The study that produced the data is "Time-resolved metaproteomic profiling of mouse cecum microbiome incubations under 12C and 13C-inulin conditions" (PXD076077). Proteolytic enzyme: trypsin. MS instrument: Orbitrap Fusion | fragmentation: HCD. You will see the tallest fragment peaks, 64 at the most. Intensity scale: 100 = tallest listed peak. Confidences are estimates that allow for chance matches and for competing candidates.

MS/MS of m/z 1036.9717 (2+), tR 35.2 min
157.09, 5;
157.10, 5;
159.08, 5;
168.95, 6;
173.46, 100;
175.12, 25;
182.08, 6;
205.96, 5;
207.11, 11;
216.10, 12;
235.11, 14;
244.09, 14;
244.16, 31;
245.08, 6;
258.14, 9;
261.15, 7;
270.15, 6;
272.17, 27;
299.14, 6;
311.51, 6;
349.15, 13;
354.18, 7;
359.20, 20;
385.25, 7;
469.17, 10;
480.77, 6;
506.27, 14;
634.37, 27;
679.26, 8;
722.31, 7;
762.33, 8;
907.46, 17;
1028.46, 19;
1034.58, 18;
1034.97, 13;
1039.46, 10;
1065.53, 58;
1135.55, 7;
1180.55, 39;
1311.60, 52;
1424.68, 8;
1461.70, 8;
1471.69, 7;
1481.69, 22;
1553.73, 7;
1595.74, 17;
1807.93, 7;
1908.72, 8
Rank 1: YANENGLMDGTSADKFSPR
ID confidence: confident, 99%
PTMs: none; Chemical formula: C87H133N25O32S; Calculated monoisotopic mass: 2071.9269 Da; Intensity explained: 56%; Cleavages seen: 14 of 18; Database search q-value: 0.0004; Precursor neutral mass: 2071.929 Da; Stretches of unproven order: Y1-A2, G10-T11, S12-D14
Interpreted peaks: 1065.53 = y10, 1311.60 = y12, 1180.55 = y11, 634.37 = y5, 272.17 = y2, 175.12 = y1, 1481.69 = y14, 359.20 = y3, 1028.46 = prec-NH3^2, 907.46 = y8, 1595.74 = y15, 244.09 = internal-NE, 506.27 = y4, 235.11 = b2, 349.15 = b3, 216.10 = internal-NE-CO, 207.11 = a2, 1424.68 = y13, 762.33 = b7, 159.08 = internal-GT